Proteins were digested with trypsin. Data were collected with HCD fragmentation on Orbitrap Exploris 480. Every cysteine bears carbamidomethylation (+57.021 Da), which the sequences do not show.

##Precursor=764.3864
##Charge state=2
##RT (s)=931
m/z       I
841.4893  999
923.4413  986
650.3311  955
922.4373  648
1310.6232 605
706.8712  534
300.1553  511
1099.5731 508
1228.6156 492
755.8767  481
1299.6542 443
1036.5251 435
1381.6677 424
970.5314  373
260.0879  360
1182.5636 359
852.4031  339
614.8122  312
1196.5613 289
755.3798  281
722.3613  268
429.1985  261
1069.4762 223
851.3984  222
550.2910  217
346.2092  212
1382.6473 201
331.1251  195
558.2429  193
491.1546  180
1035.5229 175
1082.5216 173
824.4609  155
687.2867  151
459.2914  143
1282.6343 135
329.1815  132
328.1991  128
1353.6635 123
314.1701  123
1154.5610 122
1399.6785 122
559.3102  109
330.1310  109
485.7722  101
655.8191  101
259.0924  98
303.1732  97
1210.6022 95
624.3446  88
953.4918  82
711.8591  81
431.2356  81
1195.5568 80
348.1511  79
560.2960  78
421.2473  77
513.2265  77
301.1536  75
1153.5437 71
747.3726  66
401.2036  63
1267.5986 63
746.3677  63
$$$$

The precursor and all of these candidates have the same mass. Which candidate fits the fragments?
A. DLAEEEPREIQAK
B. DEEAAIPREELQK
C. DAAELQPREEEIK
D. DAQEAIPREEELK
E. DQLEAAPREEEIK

The answer is A, DLAEEEPREIQAK. Ion types: b and y; matched: 22 for A, 2 for B, 2 for C, 2 for D and 2 for E.

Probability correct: 0.99
Peaks accounted for:
y3 +QAK: 346.2092
y4 +I: 459.2914
y7 +PRE: 841.4893
y7²⁺: 421.2473
y8 +E: 970.5314
y8²⁺: 485.7722
y9 +E: 1099.5731
y9²⁺: 550.2910
y10 +E: 1228.6156
y10²⁺: 614.8122
y11 +A: 1299.6542
y11²⁺: 650.3311
y12²⁺ +L: 706.8712
b3 +DLA: 300.1553
b4 +E: 429.1985
b5 +E: 558.2429
b6 +E: 687.2867
b9 +PRE: 1069.4762
b10 +I: 1182.5636
b11 +Q: 1310.6232
b11²⁺: 655.8191
b12 +A: 1381.6677
y3-H2O: 328.1991
y3-NH3: 329.1815
y7-NH3: 824.4609
y10-H2O: 1210.6022
y11-NH3: 1282.6343
a4: 401.2036
a12: 1353.6635
precursor-H2O²⁺: 755.3798
precursor-NH3²⁺: 755.8767
EE internal: 259.0924
LAE internal: 314.1701
AEE internal: 330.1310
PREIQ internal: 624.3446
Looks chimeric with: SGDACIAEYQQAGR/2 at m/z 763.34, with b3 260.0879, b4 331.1251, y4 431.2356, b5 491.1546, y6 722.3613, y7 851.3984, y8 922.4373, y9 1035.5229, y10 1195.5568